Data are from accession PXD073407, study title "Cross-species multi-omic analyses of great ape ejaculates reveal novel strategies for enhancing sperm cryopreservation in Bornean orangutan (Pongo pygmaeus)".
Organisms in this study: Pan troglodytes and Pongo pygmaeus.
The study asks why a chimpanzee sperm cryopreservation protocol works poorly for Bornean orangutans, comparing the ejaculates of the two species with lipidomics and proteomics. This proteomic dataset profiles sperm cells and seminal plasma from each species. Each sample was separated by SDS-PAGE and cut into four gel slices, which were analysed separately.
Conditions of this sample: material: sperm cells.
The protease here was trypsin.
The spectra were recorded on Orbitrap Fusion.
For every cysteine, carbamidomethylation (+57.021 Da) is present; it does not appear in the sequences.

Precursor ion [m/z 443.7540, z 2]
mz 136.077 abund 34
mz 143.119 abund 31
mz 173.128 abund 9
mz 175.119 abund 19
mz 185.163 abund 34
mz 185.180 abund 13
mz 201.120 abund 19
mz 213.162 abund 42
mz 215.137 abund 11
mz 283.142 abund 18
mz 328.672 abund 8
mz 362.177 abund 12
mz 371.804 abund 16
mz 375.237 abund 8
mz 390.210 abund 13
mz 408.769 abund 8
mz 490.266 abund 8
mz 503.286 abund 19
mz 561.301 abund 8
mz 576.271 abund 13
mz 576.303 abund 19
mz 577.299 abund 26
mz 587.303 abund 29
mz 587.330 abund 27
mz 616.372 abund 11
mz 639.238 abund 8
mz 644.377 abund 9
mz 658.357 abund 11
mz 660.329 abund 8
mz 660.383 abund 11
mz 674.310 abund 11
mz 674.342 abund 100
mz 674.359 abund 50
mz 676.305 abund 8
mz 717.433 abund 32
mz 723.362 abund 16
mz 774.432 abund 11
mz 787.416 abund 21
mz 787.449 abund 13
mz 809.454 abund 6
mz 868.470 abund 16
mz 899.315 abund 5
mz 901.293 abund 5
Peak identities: y1 = 175.12, a2 = 185.16, b2 = 213.16, y6-H2O^2 = 328.67, y3 = 375.24, y4 = 490.27, y5 = 587.30, y6 = 674.34, y7 = 787.42
Candidate: VLSPDSIR
Confidence: confident, 99%
Not ruled out: none
Theoretical neutral mass: 885.4920 Da
Precursor mass error: +1.7 ppm
Intensity explained: 34%
Source protein: Thioredoxin domain-containing protein 3 (NME8, A0A6D2VTP5)
Organism: Pan troglodytes
Measured neutral mass: 885.493 Da
Order not shown by the fragments: S6-I7